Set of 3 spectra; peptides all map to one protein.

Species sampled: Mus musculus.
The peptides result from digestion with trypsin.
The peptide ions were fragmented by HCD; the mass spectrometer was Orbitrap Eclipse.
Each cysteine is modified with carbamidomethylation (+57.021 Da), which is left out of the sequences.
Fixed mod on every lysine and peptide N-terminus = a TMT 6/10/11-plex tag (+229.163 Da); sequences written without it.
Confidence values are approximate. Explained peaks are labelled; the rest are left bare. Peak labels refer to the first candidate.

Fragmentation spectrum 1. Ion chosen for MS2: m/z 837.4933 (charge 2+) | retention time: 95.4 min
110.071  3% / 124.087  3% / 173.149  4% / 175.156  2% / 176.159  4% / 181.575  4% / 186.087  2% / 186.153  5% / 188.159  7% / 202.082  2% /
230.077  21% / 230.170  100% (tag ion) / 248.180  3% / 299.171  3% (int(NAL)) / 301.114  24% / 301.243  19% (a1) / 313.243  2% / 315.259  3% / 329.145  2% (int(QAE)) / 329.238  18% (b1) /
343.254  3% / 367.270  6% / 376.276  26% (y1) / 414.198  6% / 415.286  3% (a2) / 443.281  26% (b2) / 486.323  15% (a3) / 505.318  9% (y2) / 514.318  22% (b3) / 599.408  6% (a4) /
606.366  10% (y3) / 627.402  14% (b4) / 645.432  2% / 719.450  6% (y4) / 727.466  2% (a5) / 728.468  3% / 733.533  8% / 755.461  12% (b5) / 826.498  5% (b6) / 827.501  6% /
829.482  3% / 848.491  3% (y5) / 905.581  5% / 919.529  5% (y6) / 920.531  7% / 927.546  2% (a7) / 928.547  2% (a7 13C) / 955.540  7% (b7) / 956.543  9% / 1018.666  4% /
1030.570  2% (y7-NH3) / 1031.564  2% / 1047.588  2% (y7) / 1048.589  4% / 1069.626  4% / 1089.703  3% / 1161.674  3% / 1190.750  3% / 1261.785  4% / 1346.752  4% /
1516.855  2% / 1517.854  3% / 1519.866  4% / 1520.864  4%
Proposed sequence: VNALQAELTEK
ID confidence: confident

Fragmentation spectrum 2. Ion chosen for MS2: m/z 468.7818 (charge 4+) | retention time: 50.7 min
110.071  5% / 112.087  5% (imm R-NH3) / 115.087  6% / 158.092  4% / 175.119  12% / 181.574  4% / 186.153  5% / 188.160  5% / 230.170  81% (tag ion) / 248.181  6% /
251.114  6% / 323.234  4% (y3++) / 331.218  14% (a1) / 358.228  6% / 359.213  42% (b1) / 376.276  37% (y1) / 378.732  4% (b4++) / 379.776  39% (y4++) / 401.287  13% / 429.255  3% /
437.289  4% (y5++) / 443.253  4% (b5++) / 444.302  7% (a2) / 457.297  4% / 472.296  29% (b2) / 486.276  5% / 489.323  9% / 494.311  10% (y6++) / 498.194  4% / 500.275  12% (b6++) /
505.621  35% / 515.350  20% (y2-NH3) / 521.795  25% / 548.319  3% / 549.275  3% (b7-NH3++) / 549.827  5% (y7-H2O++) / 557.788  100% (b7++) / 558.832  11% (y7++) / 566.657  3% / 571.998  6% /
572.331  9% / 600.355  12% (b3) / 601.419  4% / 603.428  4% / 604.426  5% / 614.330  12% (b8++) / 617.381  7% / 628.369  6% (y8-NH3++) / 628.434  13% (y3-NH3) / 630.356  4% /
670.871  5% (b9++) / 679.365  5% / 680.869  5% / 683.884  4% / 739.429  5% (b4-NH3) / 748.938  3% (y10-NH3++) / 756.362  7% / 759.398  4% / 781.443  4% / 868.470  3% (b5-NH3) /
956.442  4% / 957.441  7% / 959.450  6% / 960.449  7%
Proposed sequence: ELQRENDLLRK
ID confidence: confident

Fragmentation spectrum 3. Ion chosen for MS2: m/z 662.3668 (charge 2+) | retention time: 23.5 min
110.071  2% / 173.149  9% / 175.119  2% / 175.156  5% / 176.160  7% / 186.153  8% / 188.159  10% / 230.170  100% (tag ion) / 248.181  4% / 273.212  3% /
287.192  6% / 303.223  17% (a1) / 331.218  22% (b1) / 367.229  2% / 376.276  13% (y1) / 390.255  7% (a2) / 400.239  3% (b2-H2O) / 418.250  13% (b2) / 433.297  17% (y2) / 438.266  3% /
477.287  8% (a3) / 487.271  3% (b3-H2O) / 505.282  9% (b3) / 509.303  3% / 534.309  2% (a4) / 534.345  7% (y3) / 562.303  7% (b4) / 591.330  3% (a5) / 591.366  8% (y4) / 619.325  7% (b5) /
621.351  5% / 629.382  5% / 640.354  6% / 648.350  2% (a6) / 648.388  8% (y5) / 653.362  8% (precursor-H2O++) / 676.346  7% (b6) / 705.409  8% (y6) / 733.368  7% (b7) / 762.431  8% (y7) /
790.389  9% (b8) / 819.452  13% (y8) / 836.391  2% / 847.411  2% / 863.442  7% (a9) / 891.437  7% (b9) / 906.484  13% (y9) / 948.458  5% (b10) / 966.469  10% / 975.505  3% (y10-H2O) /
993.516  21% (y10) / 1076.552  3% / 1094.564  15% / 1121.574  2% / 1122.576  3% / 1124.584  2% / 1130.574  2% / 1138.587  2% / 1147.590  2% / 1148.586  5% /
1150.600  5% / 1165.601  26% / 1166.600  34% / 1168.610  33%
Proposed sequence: TSSGGGGGTGK
ID confidence: confident

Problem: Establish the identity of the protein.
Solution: ERC protein 2 (Erc2, Q6PH08).

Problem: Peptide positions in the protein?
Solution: TSSGGGGGTGK (32-42), ELQRENDLLRK (156-166), VNALQAELTEK (629-639).

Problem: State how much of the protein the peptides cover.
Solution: Residue count: 33 covered of 957 total (3%).